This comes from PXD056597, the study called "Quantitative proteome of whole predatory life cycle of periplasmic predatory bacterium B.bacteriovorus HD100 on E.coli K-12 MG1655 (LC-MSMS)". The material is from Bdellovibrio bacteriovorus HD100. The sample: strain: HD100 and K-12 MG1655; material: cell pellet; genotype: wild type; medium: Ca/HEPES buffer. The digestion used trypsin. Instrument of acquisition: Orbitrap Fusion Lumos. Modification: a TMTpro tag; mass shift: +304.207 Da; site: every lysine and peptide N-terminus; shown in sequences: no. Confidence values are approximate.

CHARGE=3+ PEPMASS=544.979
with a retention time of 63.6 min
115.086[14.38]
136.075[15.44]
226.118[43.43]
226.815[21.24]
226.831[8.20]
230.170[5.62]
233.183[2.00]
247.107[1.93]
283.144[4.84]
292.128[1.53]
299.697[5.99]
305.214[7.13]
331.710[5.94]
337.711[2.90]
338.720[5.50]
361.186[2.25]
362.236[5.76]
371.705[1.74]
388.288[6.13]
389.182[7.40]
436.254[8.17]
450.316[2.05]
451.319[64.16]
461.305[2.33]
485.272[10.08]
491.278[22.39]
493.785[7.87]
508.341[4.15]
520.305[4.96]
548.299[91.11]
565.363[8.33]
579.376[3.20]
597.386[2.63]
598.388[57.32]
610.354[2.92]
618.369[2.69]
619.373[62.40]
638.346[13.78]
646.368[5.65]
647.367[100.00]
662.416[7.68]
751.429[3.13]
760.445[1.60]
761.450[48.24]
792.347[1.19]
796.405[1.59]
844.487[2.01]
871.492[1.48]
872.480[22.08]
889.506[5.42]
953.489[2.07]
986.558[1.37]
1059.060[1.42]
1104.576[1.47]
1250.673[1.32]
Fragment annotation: Imm-Y at 136.075; int. PQ at 226.118; int. QY at 292.128; y2(2+) at 299.697; cleaved tag at 305.214; b1 at 362.236; int. PQY at 389.182; y1 at 451.319; y5-NH3(2+) at 485.272; b2 at 491.278; y5(2+) at 493.785; a3 at 520.305; b3 at 548.299; y2 at 598.388; a4 at 619.373; b4 at 647.367; y3 at 761.450; a6 at 844.487; b6 at 872.480; y4 at 889.506; y5 at 986.558
Top candidate: GEGVPQYFK
Confidence: 99%
Modifications: only the fixed ones; Elemental formula: C64[13C]14H119N13[15N]4O20; Intensity explained: 78%; Bond coverage: 8 of 8; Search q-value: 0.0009; Source protein: Fumarate hydratase class I (fumB, Q6ML67); Location: 476-484; Protein's organism: Bdellovibrio bacteriovorus